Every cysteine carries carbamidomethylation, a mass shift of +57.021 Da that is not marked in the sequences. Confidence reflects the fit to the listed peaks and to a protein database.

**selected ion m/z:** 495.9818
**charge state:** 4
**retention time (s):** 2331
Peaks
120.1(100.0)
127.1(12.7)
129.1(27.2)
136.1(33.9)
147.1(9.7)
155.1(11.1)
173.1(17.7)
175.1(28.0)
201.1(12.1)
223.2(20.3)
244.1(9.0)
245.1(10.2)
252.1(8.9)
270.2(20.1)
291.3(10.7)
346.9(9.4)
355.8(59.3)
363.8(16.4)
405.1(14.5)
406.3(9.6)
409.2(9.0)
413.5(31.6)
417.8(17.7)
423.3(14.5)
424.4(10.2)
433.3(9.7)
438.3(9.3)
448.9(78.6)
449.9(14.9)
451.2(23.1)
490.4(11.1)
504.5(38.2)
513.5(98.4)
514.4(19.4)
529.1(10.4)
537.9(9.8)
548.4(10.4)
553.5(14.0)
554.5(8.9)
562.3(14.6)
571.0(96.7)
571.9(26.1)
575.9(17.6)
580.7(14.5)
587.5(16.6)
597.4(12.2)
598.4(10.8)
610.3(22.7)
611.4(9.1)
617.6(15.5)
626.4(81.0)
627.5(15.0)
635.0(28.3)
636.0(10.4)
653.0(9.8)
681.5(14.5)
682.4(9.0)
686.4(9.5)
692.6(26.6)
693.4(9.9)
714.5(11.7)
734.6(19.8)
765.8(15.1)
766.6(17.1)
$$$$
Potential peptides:
#1 LSSYFDQDEADEIHRR - secure, 99%
Mods: none; Calculated monoisotopic mass: 1979.8973 Da; Precursor mass error: +0.4 ppm; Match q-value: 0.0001; Protein match: Bax inhibitor 1, related protein (TGME49_255895, S8F3E8); Protein positions: 477-492; Species: Toxoplasma gondii; Order not shown by the fragments: L1-S2, S3-Y4, F5-D6, E12-R15
Peak annotations:
120.1: imm. F
136.1: imm. Y
173.1: a2
175.1: y1
201.1: b2
270.2: b3-H2O
355.8: y5++
413.5: y6++
448.9: y7++
451.2: b4
513.5: y8++
571.0: y9++
635.0: y10++
765.8: y12++

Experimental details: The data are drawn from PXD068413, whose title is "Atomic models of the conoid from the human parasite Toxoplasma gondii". The sample was sourced from Toxoplasma gondii. Digestion was done with trypsin. Instrument of acquisition: Orbitrap Eclipse. Fragment m/z values are accurate only to about 0.5.